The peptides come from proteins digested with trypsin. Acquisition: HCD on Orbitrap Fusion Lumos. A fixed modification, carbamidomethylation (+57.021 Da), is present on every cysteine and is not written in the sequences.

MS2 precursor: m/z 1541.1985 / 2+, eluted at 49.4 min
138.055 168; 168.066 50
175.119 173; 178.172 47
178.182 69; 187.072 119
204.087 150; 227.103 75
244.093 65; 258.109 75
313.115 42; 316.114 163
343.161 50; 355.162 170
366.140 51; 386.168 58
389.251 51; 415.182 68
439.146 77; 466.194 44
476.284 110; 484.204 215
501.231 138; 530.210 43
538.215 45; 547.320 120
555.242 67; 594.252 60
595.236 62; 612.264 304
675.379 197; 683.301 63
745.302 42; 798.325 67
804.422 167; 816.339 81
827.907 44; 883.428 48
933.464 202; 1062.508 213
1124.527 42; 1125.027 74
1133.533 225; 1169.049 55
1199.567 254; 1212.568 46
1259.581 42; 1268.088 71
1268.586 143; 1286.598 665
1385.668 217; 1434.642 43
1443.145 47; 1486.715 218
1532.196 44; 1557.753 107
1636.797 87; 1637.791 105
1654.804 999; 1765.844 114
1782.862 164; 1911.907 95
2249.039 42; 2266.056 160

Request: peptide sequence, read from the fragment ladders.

Precursor m/z = 1541.1985, charge = 2+, neutral mass = 3080.382 Da.

Stepping through the y ions from the C-terminus, beginning from water plus a proton (19.018):
y1 175.119: +156.101 = R
y3 389.251: +214.132 = a gap that could be L/I + T
y4 476.284: +87.033 = S
y5 547.320: +71.036 = A
y6 675.379: +128.059 = Q
y7 804.422: +129.043 = E
y8 933.464: +129.042 = E
y9 1062.508: +129.044 = E
y10 1199.567: +137.059 = H
y11 1286.598: +87.031 = S
y12 1385.668: +99.070 = V
y13 1486.715: +101.047 = T
y14 1557.753: +71.038 = A
y15 1654.804: +97.051 = P
y16 1782.862: +128.058 = Q
y17 1911.907: +129.045 = E
y ion 2266.056: +354.149 = an unassigned stretch
Spacing between the final y ion and MH+: 815.33 = an unassigned stretch

b series read N-terminus first; origin at a proton (1.007):
b ion 187.072: +186.065 = a gap that could be W, or A + D, or E + G
b ion 316.114: +129.042 = E
b ion 415.182: +99.068 = V
b ion 530.210: +115.028 = D
b ion 745.302: +215.092 = a gap that could be N + T, or Q + S
b ion 816.339: +71.037 = A

Reading, N- to C-terminus: <gap 186.065>EVD<gap 215.092>A<gap 354.149>EQPATVSHEEEQAS<gap 214.132>R (unresolved stretches are given as masses).

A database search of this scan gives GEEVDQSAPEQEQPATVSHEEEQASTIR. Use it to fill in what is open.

186.065: GE, 186.064 by calculation
215.092: QS, 215.091 by calculation
354.149: PEQ, 354.154 by calculation
214.132: TI, 214.132 by calculation
Peptide mass: 3080.381 Da (calculated).

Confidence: near certain
What each peak is: y1 175.119 | b2 187.072 | int(PE) 227.103 | int(DQ) 244.093 | int(EQ) 258.109 | b3 316.114 | int(VDQ) 343.161 | int(PEQ) 355.162 | int(QEQ) 386.168 | y3 389.251 | b4 415.182 | y4 476.284 | int(PEQE) 484.204 | b5 530.210 | y5 547.320 | int(PEQEQ) 612.264 | y6 675.379 | b7 745.302 | b8-H2O 798.325 | y7 804.422 | b8 816.339 | y15++ 827.907 | y16-NH3++ 883.428 | y8 933.464 | y9 1062.508 | y20-H2O++ 1124.527 | y20-NH3++ 1125.027 | y20++ 1133.533 | y21++ 1169.049 | y10 1199.567 | y22++ 1212.568 | y23-NH3++ 1268.088 | y11-H2O 1268.586 | y11 1286.598 | y12 1385.668 | y13 1486.715 | p-H2O++ 1532.196 | y14 1557.753 | y15-H2O 1636.797 | y15-NH3 1637.791 | y15 1654.804 | y16-NH3 1765.844 | y16 1782.862 | y17 1911.907 | y20-NH3 2249.039 | y20 2266.056